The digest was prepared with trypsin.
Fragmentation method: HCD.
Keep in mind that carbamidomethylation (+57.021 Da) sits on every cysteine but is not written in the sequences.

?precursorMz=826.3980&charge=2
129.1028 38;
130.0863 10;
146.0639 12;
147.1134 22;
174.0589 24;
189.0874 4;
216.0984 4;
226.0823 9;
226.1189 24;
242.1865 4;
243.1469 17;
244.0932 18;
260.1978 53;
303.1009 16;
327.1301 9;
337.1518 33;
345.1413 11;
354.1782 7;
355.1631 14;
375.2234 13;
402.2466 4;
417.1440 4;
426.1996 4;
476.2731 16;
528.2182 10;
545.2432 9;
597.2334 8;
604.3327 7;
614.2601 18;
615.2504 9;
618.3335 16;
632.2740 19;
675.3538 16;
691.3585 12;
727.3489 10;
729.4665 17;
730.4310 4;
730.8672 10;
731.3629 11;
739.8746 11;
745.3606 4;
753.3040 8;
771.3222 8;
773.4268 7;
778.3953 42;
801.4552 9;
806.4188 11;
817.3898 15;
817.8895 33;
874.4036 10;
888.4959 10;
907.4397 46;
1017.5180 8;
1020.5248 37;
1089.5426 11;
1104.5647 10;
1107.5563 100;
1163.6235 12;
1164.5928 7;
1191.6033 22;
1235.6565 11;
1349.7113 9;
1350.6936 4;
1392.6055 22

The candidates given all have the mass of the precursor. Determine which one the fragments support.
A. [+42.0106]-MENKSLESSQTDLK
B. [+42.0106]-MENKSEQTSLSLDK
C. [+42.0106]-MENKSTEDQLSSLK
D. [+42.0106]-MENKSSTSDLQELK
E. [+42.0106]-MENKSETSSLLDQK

A

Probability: 0.99
Labelled peaks: y1 (147.11), y2 (260.20), y3 (375.22), y4 (476.27), y5 (604.33), y6 (691.36), y7 (778.40), y8 (907.44), y9 (1020.52), y10 (1107.56), y11 (1235.66), y11++ (618.33), y12 (1349.71), y12++ (675.35), y13++ (739.87), b1 (174.06), b2 (303.10), b3 (417.14), b4 (545.24), b5 (632.27), b6 (745.36), b7 (874.40), b12 (1392.61), y1-H2O (129.10), y1-NH3 (130.09), y2-H2O (242.19), y10-H2O (1089.54), y13-H2O++ (730.87), y13-NH3++ (731.36), b4-NH3 (528.22), b5-H2O (614.26), b5-NH3 (615.25), b6-H2O (727.35), a1 (146.06), precursor-H2O++ (817.39), precursor-NH3++ (817.89), internal SQ (216.10), internal EN-H2O (226.08), internal NK (243.15), internal EN (244.09), internal QTD-H2O (327.13), internal QTD (345.14)